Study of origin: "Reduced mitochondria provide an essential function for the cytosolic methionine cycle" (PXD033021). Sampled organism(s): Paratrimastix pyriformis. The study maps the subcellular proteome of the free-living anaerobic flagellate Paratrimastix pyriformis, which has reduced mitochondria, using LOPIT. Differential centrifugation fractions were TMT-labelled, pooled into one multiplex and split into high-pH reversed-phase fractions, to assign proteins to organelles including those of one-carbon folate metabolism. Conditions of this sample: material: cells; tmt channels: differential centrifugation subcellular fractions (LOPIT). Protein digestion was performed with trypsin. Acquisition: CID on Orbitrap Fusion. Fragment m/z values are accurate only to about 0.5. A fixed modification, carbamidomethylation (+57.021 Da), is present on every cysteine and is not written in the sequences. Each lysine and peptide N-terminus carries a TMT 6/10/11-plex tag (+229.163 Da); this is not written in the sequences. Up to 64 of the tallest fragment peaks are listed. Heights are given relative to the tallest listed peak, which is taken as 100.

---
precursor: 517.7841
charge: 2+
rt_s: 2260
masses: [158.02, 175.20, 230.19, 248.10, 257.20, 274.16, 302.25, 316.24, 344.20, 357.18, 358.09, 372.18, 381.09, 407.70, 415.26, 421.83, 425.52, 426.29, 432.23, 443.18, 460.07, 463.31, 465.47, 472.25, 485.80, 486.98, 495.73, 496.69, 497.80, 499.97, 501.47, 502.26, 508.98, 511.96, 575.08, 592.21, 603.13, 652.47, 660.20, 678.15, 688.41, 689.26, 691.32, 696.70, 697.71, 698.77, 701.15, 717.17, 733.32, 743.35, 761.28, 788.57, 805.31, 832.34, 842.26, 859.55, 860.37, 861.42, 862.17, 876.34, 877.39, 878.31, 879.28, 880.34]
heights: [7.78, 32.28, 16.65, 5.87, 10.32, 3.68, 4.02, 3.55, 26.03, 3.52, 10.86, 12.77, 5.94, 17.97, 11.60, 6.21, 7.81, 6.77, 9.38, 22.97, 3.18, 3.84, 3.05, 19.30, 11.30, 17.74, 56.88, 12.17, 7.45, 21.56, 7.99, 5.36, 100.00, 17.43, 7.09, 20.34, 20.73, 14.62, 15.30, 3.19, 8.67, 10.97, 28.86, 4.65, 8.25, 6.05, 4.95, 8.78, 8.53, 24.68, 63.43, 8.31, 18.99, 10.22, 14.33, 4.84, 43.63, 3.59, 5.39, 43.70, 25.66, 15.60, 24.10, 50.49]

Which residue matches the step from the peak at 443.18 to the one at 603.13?
A difference of 159.95 is observed; it matches cysteine (C) with carbamidomethylation, residue mass 160.03.

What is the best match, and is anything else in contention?
NVCGTVR, probability 99%

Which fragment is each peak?
158.02 -> y1-NH3; 175.20 -> y1; 274.16 -> y2; 316.24 -> a1; 344.20 -> b1; 357.18 -> y3-H2O; 358.09 -> y3-NH3; 415.26 -> a2; 432.23 -> y4; 443.18 -> b2; 508.98 -> precursor-H2O(2+); 592.21 -> y5; 603.13 -> b3; 660.20 -> b4; 691.32 -> y6; 733.32 -> a5; 743.35 -> b5-H2O; 761.28 -> b5; 832.34 -> a6; 860.37 -> b6; 861.42 -> b6 iso1

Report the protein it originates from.
Uncharacterized protein (PAPYR_11463, A0ABQ8U3R8), residues 115 to 121.